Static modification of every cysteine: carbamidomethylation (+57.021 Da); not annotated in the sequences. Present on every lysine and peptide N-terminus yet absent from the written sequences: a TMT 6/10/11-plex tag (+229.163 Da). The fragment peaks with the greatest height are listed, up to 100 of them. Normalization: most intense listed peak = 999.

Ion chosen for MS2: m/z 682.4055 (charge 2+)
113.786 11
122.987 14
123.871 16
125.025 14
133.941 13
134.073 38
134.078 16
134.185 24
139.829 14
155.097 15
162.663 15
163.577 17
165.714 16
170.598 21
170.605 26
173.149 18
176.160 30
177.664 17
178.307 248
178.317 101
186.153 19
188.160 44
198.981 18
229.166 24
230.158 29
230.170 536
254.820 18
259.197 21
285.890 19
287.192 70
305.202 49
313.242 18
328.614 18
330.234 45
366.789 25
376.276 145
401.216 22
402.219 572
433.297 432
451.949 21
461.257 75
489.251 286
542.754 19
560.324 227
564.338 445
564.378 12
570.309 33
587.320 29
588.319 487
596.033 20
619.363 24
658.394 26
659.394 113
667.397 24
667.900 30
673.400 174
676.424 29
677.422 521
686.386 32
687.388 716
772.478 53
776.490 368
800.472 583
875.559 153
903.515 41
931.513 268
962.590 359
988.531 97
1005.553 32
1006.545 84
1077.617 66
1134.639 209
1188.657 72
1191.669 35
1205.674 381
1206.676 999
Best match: GDSVVLMGK (prob. 0.99)
Share of listed intensity explained: 69% | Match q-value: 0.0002
Peak identities: 376.28 -> y(1), 433.30 -> y(2), 564.34 -> y(3), 677.42 -> y(4), 776.49 -> y(5), 875.56 -> y(6), 962.59 -> y(7), 1077.62 -> y(8), 287.19 -> b(1), 402.22 -> b(2), 489.25 -> b(3), 588.32 -> b(4), 687.39 -> b(5), 800.47 -> b(6), 931.51 -> b(7), 988.53 -> b(8), 570.31 -> b(4)-H2O, 259.20 -> a(1), 461.26 -> a(3), 560.32 -> a(4), 659.39 -> a(5), 772.48 -> a(6), 903.52 -> a(7), 673.40 -> prec-H2O++, 230.17 -> cleaved tag

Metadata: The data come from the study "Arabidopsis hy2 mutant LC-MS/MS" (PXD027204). The biological material was derived from Arabidopsis thaliana. Sample details: strain: Col-4; material: seedlings; genotype: wild type; medium: half-strength Murashige and Skoog, 1% sucrose, agar; fraction: 5. The proteins were cleaved with trypsin. The fragmentation method was HCD, and the measurements were made on Orbitrap Fusion Lumos.